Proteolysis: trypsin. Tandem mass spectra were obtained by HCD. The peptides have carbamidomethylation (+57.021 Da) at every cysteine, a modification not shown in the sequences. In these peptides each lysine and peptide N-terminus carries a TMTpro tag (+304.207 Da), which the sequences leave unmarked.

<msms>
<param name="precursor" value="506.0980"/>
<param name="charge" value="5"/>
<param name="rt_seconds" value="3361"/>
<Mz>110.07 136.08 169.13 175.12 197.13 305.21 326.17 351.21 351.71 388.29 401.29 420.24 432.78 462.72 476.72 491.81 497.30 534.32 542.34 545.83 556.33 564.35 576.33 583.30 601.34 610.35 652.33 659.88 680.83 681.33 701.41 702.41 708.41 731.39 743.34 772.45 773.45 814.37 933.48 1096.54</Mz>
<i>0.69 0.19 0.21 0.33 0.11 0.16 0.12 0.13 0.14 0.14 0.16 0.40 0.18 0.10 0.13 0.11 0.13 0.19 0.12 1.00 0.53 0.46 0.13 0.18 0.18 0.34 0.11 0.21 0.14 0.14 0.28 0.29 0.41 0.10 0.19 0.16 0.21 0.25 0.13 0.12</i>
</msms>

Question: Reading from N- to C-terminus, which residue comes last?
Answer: The residue is arginine (R).

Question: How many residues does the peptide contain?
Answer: 17 residues long.

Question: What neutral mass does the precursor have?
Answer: Neutral mass = 5 × (m/z − 1.00728) = 2525.454 Da.

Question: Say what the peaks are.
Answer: 110.07 [H immonium], 169.13 [int PV-CO], 175.12 [y1], 197.13 [int PV], 305.21 [tag ion], 326.17 [int PVE], 420.24 [b1], 432.78 [y7++], 497.30 [y8++], 545.83 [y9++], 556.33 [b5++], 601.34 [y10-H2O++], 610.35 [y10++], 659.88 [y11++], 708.41 [y12++]

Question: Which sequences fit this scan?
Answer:
1. DTGKTPVEPEVAIHRIR, 99%
Probably mixed in: DYCAHYLIR, 3+, precursor 505.60. Ions: 401.29 [y3], 564.35 [y4], 583.30 [b2], 701.41 [y5], 743.34 [b3], 772.45 [y6], 814.37 [b4]